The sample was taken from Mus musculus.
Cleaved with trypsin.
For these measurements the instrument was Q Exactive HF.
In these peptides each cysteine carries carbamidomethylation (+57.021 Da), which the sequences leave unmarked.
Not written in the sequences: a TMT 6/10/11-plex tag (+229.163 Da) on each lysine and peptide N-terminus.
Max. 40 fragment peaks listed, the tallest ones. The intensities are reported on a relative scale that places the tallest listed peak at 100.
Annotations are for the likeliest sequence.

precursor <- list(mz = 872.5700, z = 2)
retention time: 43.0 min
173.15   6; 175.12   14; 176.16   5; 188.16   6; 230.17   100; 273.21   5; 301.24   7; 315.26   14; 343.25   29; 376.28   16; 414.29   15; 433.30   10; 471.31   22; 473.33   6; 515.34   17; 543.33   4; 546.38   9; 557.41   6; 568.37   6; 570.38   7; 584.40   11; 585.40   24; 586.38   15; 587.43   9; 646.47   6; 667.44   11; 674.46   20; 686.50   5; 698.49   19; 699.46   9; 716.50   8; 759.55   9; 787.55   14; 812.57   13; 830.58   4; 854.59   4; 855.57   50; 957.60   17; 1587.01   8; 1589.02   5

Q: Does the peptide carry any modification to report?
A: None.

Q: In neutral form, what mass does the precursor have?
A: 1743.125 Da, from (m/z − 1.00728) × 2.

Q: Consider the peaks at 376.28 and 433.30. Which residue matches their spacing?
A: The step is 57.02; glycine (G) has residue mass 57.02 and matches it.

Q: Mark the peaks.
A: y_1 = 376.28, y_2 = 433.30, y_3 = 546.38, y_7 = 957.60, b_2 = 674.46, b_3 = 787.55, a_2 = 646.47, a_3 = 759.55, cleaved tag = 230.17

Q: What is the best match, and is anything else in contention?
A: {"SKLPNTVLGK": "99%"}

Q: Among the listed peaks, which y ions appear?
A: y1, y2, y3 and y7.

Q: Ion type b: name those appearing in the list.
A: b2 and b3.

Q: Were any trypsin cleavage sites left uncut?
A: 1 left uncut: after K2.

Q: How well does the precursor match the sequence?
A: By calculation the m/z is 872.5686, which means an error of +1.6 ppm.